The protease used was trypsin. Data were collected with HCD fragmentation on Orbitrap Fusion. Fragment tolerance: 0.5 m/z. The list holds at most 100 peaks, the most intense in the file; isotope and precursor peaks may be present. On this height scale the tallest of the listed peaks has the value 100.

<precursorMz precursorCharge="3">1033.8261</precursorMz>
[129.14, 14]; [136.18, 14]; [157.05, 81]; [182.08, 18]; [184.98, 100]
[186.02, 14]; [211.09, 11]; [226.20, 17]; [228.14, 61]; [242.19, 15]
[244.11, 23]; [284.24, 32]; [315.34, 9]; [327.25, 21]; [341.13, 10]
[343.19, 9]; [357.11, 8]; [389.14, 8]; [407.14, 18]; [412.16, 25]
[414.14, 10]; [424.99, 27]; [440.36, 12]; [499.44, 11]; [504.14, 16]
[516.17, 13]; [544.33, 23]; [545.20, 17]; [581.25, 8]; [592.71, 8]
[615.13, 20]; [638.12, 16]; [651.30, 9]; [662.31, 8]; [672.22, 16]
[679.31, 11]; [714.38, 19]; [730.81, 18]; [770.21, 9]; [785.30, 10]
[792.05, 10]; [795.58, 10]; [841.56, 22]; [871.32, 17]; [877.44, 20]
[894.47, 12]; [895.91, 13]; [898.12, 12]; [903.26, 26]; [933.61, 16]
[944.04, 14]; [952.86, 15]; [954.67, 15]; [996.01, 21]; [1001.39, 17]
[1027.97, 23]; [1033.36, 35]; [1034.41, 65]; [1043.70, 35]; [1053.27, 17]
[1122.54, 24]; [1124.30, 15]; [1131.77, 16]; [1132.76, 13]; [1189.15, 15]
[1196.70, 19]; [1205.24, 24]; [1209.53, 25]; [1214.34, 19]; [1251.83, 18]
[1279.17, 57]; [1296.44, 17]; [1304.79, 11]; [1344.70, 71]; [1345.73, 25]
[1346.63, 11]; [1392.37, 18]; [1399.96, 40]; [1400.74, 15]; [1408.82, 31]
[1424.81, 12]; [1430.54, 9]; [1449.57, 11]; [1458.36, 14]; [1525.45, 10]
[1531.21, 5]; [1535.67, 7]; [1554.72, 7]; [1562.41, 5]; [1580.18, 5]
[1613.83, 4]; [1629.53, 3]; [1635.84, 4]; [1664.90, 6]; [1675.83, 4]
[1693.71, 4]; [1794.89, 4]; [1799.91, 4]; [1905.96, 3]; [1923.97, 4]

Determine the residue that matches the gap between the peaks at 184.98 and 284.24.
The gap amounts to 99.26; the matching residue is valine (V) at residue mass 99.07.

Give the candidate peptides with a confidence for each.
AIVQMENEVYQLKEQSGENKENIQDY
How sure: very strong, 99%
Runners-up: n/a

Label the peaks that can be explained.
imm. Y (136.18); a2 (157.05); y1 (182.08); b2 (184.98); b3 (284.24); y3-18 (407.14); b4 (412.16); y3 (424.99); b6 (672.22); y14^2 (841.56); y15^2 (898.12); parent-18^3 (1027.97); y17^2 (1043.70); y10 (1209.53); y20^2 (1214.34); y21^2 (1279.17); y11 (1296.44); y22^2 (1344.70); y23^2 (1408.82); y24^2 (1458.36); y13-18 (1535.67); b14 (1675.83); y15 (1794.89); y16-17 (1905.96)

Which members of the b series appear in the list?
b2, b3, b4, b6 and b14.

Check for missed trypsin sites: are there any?
Missed cleavages: 2; C-terminal to K13 and K20.

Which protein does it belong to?
Pre-mRNA-splicing factor SPF27 (bcas2.L, Q5HZR0), residues 198 to 223.

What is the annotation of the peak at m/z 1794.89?
m/z 1794.89 represents y15, namely the last 15 residues (LKEQSGENKENIQDY), charge 1+.